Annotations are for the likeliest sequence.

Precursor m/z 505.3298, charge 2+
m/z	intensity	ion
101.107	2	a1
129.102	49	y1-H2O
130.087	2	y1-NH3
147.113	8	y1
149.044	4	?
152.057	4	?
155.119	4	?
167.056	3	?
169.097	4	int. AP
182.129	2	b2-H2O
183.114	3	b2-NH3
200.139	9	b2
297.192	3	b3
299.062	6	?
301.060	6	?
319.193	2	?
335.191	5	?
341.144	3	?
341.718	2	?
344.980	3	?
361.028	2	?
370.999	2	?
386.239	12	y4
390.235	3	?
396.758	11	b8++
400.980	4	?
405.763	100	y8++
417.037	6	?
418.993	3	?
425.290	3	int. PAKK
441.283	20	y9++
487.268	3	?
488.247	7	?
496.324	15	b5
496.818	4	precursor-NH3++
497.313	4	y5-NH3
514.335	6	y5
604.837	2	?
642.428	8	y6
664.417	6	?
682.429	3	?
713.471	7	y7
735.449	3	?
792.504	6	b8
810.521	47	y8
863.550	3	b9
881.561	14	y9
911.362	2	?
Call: KAPAKKPAAK
Confidence: 99%
Other candidates: nothing close
Mods: none
Elemental formula: C46H84N14O11
Cleavages seen: 8 of 9
Source protein: Uncharacterized protein (Amuc_0222, B2UMB6)
Precursor neutral mass: 1008.645 Da
Order taken from the database: P7-A8

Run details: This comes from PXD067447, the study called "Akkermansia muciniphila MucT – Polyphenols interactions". Species of origin: Akkermansia muciniphila ATCC BAA-835. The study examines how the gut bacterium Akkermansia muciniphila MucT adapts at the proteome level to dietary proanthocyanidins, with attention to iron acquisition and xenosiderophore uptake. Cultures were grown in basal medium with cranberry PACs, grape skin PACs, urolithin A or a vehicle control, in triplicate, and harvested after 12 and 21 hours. Conditions of this sample: strain: MucT (ATCC BAA-835); material: cells; medium: basal medium; treatment: vehicle control; time: 21 h. Digestion protease: trypsin. Instrument: Orbitrap Exploris 480, HCD.